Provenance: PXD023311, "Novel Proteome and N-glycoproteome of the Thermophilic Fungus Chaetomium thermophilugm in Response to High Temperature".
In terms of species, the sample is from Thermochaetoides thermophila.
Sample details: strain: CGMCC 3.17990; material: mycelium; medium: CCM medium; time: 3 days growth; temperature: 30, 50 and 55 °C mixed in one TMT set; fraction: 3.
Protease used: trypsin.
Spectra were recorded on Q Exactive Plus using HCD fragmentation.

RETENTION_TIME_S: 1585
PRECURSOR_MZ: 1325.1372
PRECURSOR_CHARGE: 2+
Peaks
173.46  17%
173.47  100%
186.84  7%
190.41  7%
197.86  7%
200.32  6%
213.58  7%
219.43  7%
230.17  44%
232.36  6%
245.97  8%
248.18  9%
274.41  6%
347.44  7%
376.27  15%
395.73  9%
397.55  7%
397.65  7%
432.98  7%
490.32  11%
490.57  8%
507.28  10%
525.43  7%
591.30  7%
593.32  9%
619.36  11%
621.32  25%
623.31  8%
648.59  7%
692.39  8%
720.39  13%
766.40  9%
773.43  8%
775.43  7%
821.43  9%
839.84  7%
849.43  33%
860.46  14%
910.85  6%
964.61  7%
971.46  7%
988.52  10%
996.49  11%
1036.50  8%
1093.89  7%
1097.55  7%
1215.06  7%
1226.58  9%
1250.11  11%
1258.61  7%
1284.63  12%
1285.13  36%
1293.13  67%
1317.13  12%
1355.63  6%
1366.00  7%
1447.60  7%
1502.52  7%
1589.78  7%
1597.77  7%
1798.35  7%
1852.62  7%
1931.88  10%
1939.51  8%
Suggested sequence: (+229.16)-GGYNVEFTEEELQSAM(+15.99)ENK(+229.16)
Conf.: almost certain, 99%
Modifications: a TMT 6/10/11-plex tag on the N-terminus, oxidation on M16 and a TMT 6/10/11-plex tag on K19 | Chemical formula: C108[13C]8H179N25[15N]2O41S | Intensity explained: 41% | Bonds covered: 13 of 18 | Protein match: 4-aminobutyrate aminotransferase (CTHT_0025770, G0S677) | Protein positions: 193-211
Fragment matches:
376.27  y1
490.32  y2
619.36  y3
766.40  y4
507.28  b3
621.32  b4
720.39  b5
849.43  b6
996.49  b7
1097.55  b8
1226.58  b9
1355.63  b10
1597.77  b12
773.43  y5-CH4SO
860.46  y6-CH4SO
1589.78  y12-CH4SO
593.32  a4
692.39  a5
1293.13  prec-CH4SO++
230.17  whole tag